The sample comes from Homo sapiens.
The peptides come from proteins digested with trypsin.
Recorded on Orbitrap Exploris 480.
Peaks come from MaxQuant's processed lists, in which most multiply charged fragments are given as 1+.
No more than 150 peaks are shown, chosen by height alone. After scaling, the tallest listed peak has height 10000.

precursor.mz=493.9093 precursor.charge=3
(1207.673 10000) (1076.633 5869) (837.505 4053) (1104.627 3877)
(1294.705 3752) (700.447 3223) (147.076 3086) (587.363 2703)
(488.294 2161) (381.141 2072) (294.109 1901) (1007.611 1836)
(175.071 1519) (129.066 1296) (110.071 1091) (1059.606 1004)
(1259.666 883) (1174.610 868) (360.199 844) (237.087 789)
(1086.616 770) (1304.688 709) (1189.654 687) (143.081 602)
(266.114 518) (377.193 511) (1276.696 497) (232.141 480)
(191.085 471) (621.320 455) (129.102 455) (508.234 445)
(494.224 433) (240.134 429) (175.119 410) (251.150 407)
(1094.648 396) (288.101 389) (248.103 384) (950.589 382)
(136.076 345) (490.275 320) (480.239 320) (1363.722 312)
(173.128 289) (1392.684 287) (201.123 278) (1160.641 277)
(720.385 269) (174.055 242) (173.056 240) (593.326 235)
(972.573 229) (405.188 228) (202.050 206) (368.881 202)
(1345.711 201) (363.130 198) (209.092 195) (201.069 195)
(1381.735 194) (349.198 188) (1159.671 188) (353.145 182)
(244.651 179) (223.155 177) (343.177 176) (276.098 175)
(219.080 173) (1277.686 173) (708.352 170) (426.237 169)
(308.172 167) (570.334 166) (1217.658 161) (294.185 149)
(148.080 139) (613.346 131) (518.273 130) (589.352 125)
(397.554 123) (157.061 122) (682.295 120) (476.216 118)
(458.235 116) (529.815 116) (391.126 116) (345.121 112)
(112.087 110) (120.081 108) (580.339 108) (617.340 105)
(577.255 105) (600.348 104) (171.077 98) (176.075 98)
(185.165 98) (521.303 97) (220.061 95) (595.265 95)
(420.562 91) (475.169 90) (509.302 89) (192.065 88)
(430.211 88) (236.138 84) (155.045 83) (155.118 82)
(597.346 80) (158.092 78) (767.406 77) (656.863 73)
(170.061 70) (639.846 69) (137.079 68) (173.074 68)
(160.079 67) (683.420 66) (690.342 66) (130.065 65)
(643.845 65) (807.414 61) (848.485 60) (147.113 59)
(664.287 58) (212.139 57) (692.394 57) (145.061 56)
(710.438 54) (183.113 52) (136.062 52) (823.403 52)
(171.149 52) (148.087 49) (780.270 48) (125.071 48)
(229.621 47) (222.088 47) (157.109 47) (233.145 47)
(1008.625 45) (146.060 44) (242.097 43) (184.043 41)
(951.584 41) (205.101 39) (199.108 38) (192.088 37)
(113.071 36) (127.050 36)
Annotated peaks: 175.119 [y1], 232.141 [y2], 360.199 [y3], 488.294 [y4], 244.651 [y4^2], 587.363 [y5], 294.185 [y5^2], 700.447 [y6], 837.505 [y7], 950.589 [y8], 1007.611 [y9], 1174.610 [y10], 1392.684 [y12], 175.071 [b2], 780.270 [b7], 157.109 [y1-18], 158.092 [y1-17], 343.177 [y3-17], 236.138 [y4-17^2], 570.334 [y5-17], 683.420 [y6-17], 1076.633 [y10-98], 1207.673 [y11-98], 1294.705 [y12-98], 157.061 [b2-18], 288.101 [b3-18], 682.295 [b7-98], 147.076 [a2], 191.085 [internal SM-28], 201.069 [internal SM-18], 219.080 [internal SM], 223.155 [internal LH-28], 251.150 [internal LH], 308.172 [internal GLH], 475.169 [internal S[Phospho]GLH], 110.071 [immonium H], 112.087 [immonium R-17], 148.080 [a2 iso1], 176.075 [b2 iso1], 192.088 [internal SM-28 iso1], 233.145 [y2 iso1]
Proposed peptides:
  SSMS[Phospho]GLHLVKQGR	possible, 55%
  SS[Phospho]MSGLHLVKQGR	unlikely, 20%
  S[Phospho]SMSGLHLVKQGR	unlikely, 20%
Observed mass: 1478.706 Da